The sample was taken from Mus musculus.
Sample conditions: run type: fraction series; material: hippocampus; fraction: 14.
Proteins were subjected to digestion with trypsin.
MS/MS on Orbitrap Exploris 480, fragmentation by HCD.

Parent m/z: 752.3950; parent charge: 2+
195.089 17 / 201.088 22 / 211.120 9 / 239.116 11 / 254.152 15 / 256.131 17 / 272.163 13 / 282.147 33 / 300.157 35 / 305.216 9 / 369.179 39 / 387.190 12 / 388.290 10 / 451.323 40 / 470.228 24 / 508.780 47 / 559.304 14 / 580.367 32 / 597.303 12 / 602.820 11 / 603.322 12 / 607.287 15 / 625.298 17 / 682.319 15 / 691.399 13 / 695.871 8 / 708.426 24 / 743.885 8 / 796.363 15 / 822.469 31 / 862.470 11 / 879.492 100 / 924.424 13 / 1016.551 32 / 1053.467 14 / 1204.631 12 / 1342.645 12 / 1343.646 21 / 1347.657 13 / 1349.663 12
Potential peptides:
- [+42.0106]-ASVSTHGNQEK[+304.2071] (99%)
Mods: acetylation on the N-terminus and a TMTpro tag on K11
Elemental formula: C56[13C]7H103N17[15N]2O23
Calculated mass: 1502.7650 Da
Error: +7.0 ppm
Backbone bonds with an ion: 10 of 10
Protein match: OCIA domain-containing protein 2 (Ociad2, Q9D8W7)
Position in protein: 2-12
Species: Mus musculus
Precursor neutral mass: 1502.775 Da
Stretches of unproven order: none
Peak identities:
195.089 17 int. HG / 201.088 22 b2+ / 211.120 9 int. TH-CO / 239.116 11 int. TH / 254.152 15 unknown / 256.131 17 unknown / 272.163 13 a3+ / 282.147 33 b3-H2O+ / 300.157 35 b3+ / 305.216 9 intact tag / 369.179 39 b4-H2O+ / 387.190 12 b4+ / 388.290 10 unknown / 451.323 40 y1+ / 470.228 24 b5-H2O+ / 508.780 47 y6++ / 559.304 14 y7++ / 580.367 32 y2+ / 597.303 12 a6+ / 602.820 11 y8++ / 603.322 12 y8++ 13C / 607.287 15 b6-H2O+ / 625.298 17 b6+ / 682.319 15 b7+ / 691.399 13 y3-NH3+ / 695.871 8 y10++ / 708.426 24 y3+ / 743.885 8 parent-NH3++ / 796.363 15 b8+ / 822.469 31 y4+ / 862.470 11 y5-NH3+ / 879.492 100 y5+ / 924.424 13 b9+ / 1016.551 32 y6+ / 1053.467 14 b10+ / 1204.631 12 y8+ / 1342.645 12 unknown / 1343.646 21 unknown / 1347.657 13 unknown / 1349.663 12 unknown